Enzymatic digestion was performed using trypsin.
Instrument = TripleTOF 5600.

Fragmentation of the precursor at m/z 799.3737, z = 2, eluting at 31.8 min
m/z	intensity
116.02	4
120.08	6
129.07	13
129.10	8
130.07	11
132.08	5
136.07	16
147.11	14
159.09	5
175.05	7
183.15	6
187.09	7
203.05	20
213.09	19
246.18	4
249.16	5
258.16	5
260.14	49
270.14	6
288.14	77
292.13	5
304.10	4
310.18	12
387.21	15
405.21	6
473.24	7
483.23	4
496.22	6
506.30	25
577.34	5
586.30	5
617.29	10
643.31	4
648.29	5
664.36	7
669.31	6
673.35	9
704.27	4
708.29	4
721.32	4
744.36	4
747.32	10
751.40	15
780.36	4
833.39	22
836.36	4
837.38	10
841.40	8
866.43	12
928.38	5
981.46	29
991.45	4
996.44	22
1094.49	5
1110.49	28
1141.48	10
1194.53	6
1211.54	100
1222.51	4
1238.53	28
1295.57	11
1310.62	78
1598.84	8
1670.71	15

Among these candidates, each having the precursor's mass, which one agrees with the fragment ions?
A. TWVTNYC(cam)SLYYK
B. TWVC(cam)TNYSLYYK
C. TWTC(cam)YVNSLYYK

A, peptide TWVTNYC(cam)SLYYK.

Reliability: 0.99
Marked peaks: 1211.54 is y9, 1310.62 is y10, 288.14 is b2, 260.14 is a2, 1110.49 is y8, 996.44 is y7, 833.39 is y6, 136.07 is immonium Y, 147.11 is y1, 310.18 is y2, 673.35 is y5, 473.24 is y3, 1194.53 is y9-17, 159.09 is immonium W